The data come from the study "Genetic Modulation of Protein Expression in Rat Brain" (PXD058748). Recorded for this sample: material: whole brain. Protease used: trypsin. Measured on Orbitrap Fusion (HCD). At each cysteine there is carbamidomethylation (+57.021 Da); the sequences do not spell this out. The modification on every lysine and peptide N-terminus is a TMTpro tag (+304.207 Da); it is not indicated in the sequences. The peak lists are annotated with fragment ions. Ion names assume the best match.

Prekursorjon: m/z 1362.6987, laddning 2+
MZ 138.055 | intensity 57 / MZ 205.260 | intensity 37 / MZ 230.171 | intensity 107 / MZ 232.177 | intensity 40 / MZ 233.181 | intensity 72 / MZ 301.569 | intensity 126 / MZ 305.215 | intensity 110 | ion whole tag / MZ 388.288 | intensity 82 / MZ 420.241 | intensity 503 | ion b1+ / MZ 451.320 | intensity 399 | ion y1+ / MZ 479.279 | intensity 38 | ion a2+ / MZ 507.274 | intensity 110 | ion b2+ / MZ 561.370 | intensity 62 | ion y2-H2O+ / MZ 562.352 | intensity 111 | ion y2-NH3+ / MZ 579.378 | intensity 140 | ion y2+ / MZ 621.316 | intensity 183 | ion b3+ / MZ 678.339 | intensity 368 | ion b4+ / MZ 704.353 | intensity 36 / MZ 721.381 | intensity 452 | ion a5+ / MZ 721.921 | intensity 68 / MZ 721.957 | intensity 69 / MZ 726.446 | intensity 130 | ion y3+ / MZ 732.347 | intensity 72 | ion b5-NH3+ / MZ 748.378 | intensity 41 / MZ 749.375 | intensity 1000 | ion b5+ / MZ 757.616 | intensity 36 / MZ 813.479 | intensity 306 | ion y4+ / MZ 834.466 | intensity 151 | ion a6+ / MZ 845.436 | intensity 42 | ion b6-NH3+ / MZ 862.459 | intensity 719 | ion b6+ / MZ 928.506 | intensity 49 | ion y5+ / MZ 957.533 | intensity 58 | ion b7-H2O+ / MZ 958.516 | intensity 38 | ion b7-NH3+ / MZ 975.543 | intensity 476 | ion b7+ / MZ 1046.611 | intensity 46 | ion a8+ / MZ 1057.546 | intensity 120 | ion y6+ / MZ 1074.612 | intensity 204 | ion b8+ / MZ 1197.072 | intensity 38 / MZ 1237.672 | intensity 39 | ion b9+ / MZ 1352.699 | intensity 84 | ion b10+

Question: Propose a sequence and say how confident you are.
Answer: {"DSNGAILVYDVTDEDSFQK": "firm"}

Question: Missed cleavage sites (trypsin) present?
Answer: No, none.